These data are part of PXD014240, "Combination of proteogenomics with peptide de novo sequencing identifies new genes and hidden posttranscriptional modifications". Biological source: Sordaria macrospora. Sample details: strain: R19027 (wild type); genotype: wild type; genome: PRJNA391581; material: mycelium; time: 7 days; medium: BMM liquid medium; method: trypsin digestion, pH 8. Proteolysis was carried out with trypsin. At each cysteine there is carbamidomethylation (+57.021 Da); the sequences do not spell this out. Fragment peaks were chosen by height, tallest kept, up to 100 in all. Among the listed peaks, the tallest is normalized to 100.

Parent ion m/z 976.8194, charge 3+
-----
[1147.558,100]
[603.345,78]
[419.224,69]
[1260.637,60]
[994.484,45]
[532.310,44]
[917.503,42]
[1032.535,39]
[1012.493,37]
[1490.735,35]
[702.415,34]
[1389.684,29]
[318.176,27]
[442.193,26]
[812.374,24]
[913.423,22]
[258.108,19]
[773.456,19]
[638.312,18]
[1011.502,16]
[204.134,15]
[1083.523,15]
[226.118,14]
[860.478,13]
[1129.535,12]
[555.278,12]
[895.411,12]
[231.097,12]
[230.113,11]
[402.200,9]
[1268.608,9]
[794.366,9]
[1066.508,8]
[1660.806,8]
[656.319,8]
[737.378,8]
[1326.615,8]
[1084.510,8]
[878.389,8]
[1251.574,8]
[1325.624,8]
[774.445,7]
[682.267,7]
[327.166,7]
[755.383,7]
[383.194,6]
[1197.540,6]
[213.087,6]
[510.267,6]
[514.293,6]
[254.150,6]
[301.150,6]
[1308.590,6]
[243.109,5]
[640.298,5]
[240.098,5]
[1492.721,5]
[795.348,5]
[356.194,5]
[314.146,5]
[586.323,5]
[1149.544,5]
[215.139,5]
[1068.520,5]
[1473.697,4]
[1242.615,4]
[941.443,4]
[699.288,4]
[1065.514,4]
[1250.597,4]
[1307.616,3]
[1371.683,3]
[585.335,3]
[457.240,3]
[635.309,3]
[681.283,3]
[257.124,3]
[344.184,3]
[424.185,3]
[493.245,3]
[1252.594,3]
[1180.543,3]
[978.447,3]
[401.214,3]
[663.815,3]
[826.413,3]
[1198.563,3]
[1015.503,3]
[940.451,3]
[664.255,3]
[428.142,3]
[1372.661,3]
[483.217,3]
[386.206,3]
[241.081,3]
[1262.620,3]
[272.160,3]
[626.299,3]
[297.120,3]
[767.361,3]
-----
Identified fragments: 204.134 y2, 213.087 int. TE-H2O, 215.139 int. LT, 226.118 int. PQ, 230.113 a2, 231.097 int. TE, 240.098 b2-H2O, 241.081 b2-NH3, 243.109 int. NAG, 254.150 int. TVA-H2O, 257.124 int. ANA, 258.108 b2, 272.160 int. TVA, 301.150 y3-NH3, 314.146 int. ANAG, 318.176 y3, 327.166 a3, 356.194 int. VANA, 386.206 int. TVAN, 401.214 y4-H2O, 402.200 y4-NH3, 419.224 y4, 442.193 int. PQTD, 483.217 b4, 514.293 y5-H2O, 532.310 y5, 555.278 int. PQTDL, 585.335 y6-H2O, 586.323 y6-NH3, 603.345 y6, 656.319 int. PQTDLT, 681.283 b6-H2O, 682.267 b6-NH3, 699.288 b6, 702.415 y7, 773.456 y8, 794.366 b7-H2O, 795.348 b7-NH3, 812.374 b7, 860.478 y9, 895.411 b8-H2O, 913.423 b8, 917.503 y10, 994.484 b9-H2O, 1012.493 b9, 1015.503 y11-NH3, 1032.535 y11, 1065.514 b10-H2O, 1066.508 b10-NH3, 1083.523 b10, 1129.535 y12-H2O, 1147.558 y12, 1180.543 b11-NH3, 1242.615 y13-H2O, 1250.597 b12-H2O, 1251.574 b12-NH3, 1260.637 y13, 1268.608 b12, 1307.616 b13-H2O, 1308.590 b13-NH3, 1325.624 b13, 1371.683 y14-H2O, 1372.661 y14-NH3, 1389.684 y14, 1473.697 y15-NH3, 1490.735 y15
Likeliest peptide: QEPQTDLTVANAGLTEIDDGSAVALTNGK (confidence 0.99)
Modified residues: none
Formula: C122H202N34O49
Calculated monoisotopic mass: 2927.4360 Da
Share of listed intensity explained: 85%
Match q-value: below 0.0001
Measured neutral mass: 2927.436 Da
Order taken from the database: Q1-E2, P3-Q4, T5-D6, N11-A12, G28-K29